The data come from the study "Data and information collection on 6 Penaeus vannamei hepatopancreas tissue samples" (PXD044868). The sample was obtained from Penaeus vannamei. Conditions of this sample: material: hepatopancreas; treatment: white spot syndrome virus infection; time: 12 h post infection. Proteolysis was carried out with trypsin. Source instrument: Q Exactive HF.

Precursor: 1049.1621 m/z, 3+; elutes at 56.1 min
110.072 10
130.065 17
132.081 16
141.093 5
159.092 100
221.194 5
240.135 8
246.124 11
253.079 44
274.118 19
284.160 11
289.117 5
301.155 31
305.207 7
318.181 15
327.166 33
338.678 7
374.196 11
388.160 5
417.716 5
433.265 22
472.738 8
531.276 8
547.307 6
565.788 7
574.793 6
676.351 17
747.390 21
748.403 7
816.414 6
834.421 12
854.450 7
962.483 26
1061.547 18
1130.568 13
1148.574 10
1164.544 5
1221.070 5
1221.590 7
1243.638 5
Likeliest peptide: [+304.2054]-QNEASQVSITSTDFFTHENWNSWL [90%]
Termini: one end was not made by the enzyme | Stretches of unproven order: I9-N19, W20-S22, W23-L24
What each peak is:
| m/z | ion |
|---|---|
| 110.072 | imm H |
| 159.092 | imm W |
| 246.124 | int(SW-CO) |
| 274.118 | int(SW) |
| 318.181 | y2 |
| 388.160 | int(WNS) |
| 433.265 | b1 |
| 547.307 | b2 |
| 676.351 | b3 |
| 747.390 | b4 |
| 816.414 | b5-H2O |
| 834.421 | b5 |
| 962.483 | b6 |
| 1061.547 | b7 |
| 1130.568 | b8-H2O |
| 1148.574 | b8 |
| 1221.070 | b19^2 |
| 1243.638 | b9-H2O |